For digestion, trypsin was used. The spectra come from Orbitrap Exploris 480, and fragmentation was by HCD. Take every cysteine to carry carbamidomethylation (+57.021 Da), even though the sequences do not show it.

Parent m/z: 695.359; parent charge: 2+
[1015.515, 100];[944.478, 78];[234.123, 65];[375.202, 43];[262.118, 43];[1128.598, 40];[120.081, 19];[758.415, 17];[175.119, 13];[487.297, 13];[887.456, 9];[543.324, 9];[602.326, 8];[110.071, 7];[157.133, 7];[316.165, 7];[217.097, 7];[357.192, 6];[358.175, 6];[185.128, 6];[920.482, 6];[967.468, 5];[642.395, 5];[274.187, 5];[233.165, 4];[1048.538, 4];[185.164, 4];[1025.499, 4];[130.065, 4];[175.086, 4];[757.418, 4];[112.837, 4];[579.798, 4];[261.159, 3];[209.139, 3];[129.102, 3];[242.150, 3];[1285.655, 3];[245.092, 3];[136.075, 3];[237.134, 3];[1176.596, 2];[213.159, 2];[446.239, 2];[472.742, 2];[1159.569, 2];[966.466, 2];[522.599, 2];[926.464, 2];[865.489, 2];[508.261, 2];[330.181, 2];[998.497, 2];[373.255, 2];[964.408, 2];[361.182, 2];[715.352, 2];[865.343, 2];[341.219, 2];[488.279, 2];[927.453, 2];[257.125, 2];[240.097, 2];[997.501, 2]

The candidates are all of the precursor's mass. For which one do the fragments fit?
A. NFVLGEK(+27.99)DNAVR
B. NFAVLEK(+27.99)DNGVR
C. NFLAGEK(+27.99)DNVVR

Option C. Ion matches (b and y): 5 for A, 4 for B and 15 for C.

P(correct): 90%
Matched peaks:
* 120.081 = Imm-F
* 157.133 = internal LA-CO
* 175.119 = y1
* 185.128 = internal LA
* 233.165 = internal FL-CO
* 234.123 = a2
* 242.150 = internal LAG
* 245.092 = b2-NH3
* 261.159 = internal FL
* 262.118 = b2
* 274.187 = y2
* 357.192 = b3-H2O
* 358.175 = b3-NH3
* 373.255 = y3
* 375.202 = b3
* 446.239 = b4
* 472.742 = y8²⁺
* 487.297 = y4
* 508.261 = y9²⁺
* 602.326 = y5
* 758.415 = y6
* 887.456 = y7
* 926.464 = y8-H2O
* 927.453 = y8-NH3
* 944.478 = y8
* 997.501 = y9-H2O
* 998.497 = y9-NH3
* 1015.515 = y9
* 1128.598 = y10